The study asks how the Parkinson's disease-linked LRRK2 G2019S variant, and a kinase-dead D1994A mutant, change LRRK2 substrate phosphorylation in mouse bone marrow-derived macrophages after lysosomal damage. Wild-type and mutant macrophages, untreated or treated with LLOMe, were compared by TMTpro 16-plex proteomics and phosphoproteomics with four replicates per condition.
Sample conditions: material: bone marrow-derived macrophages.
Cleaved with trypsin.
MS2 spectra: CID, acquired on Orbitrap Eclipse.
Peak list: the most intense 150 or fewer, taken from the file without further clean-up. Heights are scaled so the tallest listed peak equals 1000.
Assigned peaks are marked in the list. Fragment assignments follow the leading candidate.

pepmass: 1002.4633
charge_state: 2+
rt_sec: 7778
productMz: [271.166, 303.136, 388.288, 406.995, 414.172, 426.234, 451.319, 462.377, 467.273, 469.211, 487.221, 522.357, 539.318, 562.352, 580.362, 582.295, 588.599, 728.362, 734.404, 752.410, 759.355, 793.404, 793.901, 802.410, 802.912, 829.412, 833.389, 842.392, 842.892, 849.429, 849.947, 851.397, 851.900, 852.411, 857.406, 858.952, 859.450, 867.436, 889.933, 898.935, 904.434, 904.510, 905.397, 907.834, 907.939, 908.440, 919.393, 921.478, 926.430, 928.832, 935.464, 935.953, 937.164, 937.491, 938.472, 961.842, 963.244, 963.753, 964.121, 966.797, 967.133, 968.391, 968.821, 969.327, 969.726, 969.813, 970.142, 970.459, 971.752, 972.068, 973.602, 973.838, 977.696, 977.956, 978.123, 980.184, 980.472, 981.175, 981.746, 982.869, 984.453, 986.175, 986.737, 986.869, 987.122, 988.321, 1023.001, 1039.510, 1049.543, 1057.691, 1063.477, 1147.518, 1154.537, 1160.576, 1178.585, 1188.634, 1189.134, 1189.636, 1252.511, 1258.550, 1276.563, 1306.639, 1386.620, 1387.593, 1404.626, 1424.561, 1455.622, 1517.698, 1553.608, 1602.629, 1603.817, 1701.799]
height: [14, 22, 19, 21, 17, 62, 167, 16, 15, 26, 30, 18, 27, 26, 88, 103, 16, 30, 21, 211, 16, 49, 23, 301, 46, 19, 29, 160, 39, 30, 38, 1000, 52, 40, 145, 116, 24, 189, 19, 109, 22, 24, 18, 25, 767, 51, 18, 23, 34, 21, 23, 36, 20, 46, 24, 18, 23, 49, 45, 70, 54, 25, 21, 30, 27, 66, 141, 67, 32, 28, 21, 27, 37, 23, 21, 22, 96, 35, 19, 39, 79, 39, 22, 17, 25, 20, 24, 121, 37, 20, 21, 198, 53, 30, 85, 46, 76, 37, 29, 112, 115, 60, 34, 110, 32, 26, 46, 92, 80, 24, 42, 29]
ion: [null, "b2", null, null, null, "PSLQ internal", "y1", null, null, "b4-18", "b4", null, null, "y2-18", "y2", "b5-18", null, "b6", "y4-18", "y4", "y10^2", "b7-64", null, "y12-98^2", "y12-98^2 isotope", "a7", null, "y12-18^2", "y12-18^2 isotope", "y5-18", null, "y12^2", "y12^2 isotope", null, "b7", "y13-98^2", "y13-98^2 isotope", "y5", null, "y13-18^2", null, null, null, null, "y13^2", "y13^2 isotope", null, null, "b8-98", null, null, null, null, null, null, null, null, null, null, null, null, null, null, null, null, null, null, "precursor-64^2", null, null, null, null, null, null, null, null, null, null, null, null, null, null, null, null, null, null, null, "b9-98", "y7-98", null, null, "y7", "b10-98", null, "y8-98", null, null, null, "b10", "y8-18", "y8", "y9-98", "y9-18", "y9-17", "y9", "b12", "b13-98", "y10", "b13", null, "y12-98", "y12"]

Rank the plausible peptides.
1. [+42.0106]-M[+15.9949]LPSLQES[+79.9663]LDGDEK[+304.2071] (confidence 99%)